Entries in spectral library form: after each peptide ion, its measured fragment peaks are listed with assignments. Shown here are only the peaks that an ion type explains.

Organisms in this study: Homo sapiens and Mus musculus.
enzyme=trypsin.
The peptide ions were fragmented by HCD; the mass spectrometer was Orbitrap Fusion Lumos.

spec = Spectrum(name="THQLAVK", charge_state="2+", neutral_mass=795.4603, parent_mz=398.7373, peakList=[(147.113,850,"y1"),(185.130,36,"internal-LA"),(211.119,127,"a2"),(221.104,63,"b2-H2O"),(239.114,999,"b2"),(242.150,147,"internal-QL"),(246.181,251,"y2"),(266.125,131,"internal-HQ"),(313.187,260,"internal-QLA"),(317.219,167,"y3"),(348.214,546,"y6++"),(349.162,42,"b3-H2O"),(367.173,456,"b3"),(379.206,57,"internal-HQL"),(389.733,42,"precursor-H2O++"),(412.253,69,"internal-QLAV"),(430.303,195,"y4"),(450.246,173,"internal-HQLA"),(452.262,47,"a4"),(462.248,53,"b4-H2O"),(480.257,433,"b4"),(523.298,73,"a5"),(533.285,135,"b5-H2O"),(534.269,69,"b5-NH3"),(541.335,321,"y5-NH3"),(551.294,615,"b5"),(558.362,562,"y5"),(622.368,59,"a6"),(650.364,129,"b6"),(695.421,110,"y6")])
Assignment confidence: near certain